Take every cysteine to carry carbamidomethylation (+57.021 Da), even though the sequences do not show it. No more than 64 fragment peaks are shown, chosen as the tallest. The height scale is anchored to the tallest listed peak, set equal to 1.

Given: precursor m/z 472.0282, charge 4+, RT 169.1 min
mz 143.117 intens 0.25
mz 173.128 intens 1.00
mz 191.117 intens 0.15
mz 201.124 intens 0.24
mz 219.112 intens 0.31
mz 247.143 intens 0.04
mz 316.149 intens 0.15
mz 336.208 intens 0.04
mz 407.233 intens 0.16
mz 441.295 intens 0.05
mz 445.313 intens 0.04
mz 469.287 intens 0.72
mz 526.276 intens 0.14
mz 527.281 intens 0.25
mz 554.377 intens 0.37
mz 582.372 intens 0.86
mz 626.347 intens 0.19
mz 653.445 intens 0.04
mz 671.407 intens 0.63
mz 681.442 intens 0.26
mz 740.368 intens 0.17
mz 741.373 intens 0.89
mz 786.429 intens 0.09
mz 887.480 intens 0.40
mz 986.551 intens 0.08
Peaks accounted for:
445.313 → y4
671.407 → y6 +PE
336.208 → y6++
786.429 → y7 +D
887.480 → y8 +T
986.551 → y9 +V
469.287 → b5
582.372 → b6 +I
681.442 → b7 +V
191.117 → b4-NH3++
441.295 → a5
554.377 → a6
653.445 → a7
173.128 → internal VT-CO
201.124 → internal VT
219.112 → internal FA
247.143 → internal VF
316.149 → internal VTD
Possible sequences:
1) RAGLAIVFAVTDPELGKK (0.90)
Mods: none | Monoisotopic mass: 1884.0833 Da | Mass error: +0.2 ppm | Share of listed intensity explained: 73% | Backbone bonds with an ion: 8 of 17 | Taxon: Pseudomonas putida

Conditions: The analysed material came from Pseudomonas putida KT2440. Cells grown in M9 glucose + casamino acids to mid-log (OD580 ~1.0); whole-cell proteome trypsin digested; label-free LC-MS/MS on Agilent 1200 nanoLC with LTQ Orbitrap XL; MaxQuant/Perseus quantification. Recorded for this sample: strain: PaW85 (KT2440 isogenic); material: whole cells; genotype: rluA deletion; medium: M9 glucose + casamino acids; time: mid-log phase. The peptides result from digestion with trypsin. The measurements were made on LTQ Orbitrap XL.